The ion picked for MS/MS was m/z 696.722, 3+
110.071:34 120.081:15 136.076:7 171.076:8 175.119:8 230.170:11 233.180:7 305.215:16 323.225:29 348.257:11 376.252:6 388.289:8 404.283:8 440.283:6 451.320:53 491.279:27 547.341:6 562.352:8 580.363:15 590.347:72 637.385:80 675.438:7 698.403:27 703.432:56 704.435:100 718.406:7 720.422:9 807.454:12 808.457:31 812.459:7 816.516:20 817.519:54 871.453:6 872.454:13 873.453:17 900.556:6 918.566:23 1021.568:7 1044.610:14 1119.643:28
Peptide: [TMTpro]-ADVIITSGGVSM[Oxidation]GEK[TMTpro] (confidence 99%)
PTMs: a TMTpro tag on the N-terminus, oxidation on M12 and a TMTpro tag on K15 | Theoretical neutral mass: 2087.1430 Da | Explained intensity: 45% | Cleavages seen: 9 of 14 | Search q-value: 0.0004 | Neutral mass: 2087.144 Da
Labelled peaks:
305.215  whole tag
348.257  a(1)+
376.252  b(1)+
451.320  y(1)+
491.279  b(2)+
562.352  a(3)+
580.363  y(2)+
590.347  b(3)+
637.385  y(3)+
675.438  a(4)+
703.432  b(4)+
720.422  y(4)-CH4SO+
807.454  y(5)-CH4SO+
816.516  b(5)+
871.453  y(5)+

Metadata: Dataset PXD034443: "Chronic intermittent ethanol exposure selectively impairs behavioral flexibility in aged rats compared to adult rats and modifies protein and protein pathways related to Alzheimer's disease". Sample organism: Rattus norvegicus. Experimental condition: material: hippocampus; time: aged (70 weeks old at start); tmt mix: ethanol gavage and water gavage rats; fraction: 2. Digestion was done with trypsin. Data acquired on Q Exactive HF.